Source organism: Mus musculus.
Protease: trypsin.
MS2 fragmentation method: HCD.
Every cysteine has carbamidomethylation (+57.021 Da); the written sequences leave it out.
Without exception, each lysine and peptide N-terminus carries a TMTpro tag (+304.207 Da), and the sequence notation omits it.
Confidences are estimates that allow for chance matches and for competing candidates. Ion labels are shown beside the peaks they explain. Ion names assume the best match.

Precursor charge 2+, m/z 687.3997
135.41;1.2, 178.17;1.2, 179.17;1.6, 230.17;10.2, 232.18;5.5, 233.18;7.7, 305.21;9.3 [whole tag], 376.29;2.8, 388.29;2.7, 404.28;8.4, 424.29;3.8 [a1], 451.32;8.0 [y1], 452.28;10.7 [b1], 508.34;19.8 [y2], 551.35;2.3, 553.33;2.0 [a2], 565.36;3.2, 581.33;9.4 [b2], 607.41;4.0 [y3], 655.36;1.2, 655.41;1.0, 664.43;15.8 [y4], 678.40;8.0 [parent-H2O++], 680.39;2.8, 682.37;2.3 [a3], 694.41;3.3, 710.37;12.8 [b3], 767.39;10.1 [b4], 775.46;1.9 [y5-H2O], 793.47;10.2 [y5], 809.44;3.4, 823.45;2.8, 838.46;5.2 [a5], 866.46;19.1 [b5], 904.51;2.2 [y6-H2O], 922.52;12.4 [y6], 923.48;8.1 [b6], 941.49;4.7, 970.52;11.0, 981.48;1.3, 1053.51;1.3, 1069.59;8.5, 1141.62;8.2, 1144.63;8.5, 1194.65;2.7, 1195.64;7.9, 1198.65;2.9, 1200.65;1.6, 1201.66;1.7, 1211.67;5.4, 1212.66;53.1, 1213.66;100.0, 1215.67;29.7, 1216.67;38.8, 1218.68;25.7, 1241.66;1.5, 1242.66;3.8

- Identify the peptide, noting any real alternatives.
  FEEGVGK [confident]

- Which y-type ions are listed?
  y1, y2, y3, y4, y5 and y6.

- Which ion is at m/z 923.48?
  At m/z 923.48 the ion is b6, which denotes the first 6 residues (FEEGVG), charge 1+.

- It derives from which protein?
  Exocyst complex component 8 (Exoc8, Q6PGF7), residues 684 to 690.

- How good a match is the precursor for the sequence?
  Calculated m/z: 687.3997; error: +0.1 ppm.